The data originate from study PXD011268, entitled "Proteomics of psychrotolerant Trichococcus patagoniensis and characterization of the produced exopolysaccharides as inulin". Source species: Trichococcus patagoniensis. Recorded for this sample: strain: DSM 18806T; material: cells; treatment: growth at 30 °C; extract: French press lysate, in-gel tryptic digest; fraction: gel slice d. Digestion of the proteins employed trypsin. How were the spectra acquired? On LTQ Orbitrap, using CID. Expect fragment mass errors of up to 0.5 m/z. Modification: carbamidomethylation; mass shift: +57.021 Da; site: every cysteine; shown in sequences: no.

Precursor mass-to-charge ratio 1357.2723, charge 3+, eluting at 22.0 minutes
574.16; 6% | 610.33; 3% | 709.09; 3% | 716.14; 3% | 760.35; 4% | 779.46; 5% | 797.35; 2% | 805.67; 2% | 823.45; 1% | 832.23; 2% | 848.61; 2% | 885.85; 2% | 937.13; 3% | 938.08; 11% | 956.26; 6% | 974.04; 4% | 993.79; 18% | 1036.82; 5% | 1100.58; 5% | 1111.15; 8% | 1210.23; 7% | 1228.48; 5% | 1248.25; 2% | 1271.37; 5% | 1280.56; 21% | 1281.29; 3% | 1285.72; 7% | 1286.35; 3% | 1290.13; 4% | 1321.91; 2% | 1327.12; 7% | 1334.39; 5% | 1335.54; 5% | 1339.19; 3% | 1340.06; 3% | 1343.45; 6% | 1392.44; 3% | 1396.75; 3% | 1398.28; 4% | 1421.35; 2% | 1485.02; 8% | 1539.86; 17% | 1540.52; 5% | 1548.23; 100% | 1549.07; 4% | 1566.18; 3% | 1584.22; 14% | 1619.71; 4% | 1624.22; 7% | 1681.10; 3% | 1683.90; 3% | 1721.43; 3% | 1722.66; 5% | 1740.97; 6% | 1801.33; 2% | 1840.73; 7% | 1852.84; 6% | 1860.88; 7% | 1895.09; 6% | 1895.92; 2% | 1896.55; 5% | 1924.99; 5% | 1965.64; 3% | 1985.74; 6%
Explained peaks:
y7	823.45
y9 +YN	1100.58
y10 +Q	1228.48
y11 +G	1285.72
y17++	993.79
y19++ +SF	1111.15
y28++	1548.23
y29++ +A	1584.22
y30++ +A	1619.71
y31++ +Q	1683.90
y32++ +N	1740.97
y37+++	1280.56
b15	1343.45
b32++	1624.22
y12-NH3	1396.75
y28-H2O++	1539.86
Proposed peptides: {"ETGAGSSNQAAPSANFGSSKSFESNQN[+0.9840]QGQYNNQYSSPK": "25%", "ETGAGSSNQAAPSANFGSSKSFESNQNQ[+0.9840]GQYNNQYSSPK": "15%", "ETGAGSSNQAAPSANFGSSKSFESN[+0.9840]QNQGQYNNQYSSPK": "10%", "ETGAGSSNQAAPSANFGSSKSFESNQNQGQYNNQYSSPK selected as M+1": "10%", "another sequence or form": "40%"}
Measured neutral mass: 4068.795 Da